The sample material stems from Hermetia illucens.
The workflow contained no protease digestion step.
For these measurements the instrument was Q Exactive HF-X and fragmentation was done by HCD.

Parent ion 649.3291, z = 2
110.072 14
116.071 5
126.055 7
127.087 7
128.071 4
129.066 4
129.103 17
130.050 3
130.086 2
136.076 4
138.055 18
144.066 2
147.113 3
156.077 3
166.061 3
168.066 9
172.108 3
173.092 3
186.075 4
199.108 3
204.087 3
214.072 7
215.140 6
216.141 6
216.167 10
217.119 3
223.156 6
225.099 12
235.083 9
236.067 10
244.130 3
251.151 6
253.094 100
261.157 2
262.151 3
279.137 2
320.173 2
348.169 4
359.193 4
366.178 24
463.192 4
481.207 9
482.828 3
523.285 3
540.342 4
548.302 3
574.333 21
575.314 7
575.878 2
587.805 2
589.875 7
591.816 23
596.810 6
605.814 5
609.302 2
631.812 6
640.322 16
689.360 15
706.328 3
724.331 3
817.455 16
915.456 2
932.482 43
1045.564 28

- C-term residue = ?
  S, serine.

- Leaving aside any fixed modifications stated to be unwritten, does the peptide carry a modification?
  None.

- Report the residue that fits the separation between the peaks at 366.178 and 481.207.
  A difference of 115.029 is observed; it matches aspartate (D), residue mass 115.027.

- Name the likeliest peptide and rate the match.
  DHIDKDAQIRS - 99%

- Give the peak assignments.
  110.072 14 immonium H
116.071 5 ?
126.055 7 ?
127.087 7 ?
128.071 4 ?
129.066 4 ?
129.103 17 ?
130.050 3 ?
130.086 2 ?
136.076 4 ?
138.055 18 ?
144.066 2 ?
147.113 3 ?
156.077 3 ?
166.061 3 ?
168.066 9 ?
172.108 3 ?
173.092 3 ?
186.075 4 ?
199.108 3 ?
204.087 3 ?
214.072 7 ?
215.140 6 ?
216.141 6 ?
216.167 10 ?
217.119 3 ?
223.156 6 internal HI-CO
225.099 12 a2+
235.083 9 b2-H2O+
236.067 10 ?
244.130 3 internal DK
251.151 6 internal HI
253.094 100 b2+
261.157 2 ?
262.151 3 y2+
279.137 2 ?
320.173 2 ?
348.169 4 b3-H2O+
359.193 4 ?
366.178 24 b3+
463.192 4 b4-H2O+
481.207 9 b4+
482.828 3 ?
523.285 3 y9++
540.342 4 ?
548.302 3 ?
574.333 21 y5+
575.314 7 ?
575.878 2 ?
587.805 2 b10-H2O++
589.875 7 ?
591.816 23 y10++
596.810 6 b10++
605.814 5 ?
609.302 2 b5+
631.812 6 ?
640.322 16 prec-H2O++
689.360 15 y6+
706.328 3 ?
724.331 3 b6+
817.455 16 y7+
915.456 2 y8-NH3+
932.482 43 y8+
1045.564 28 y9+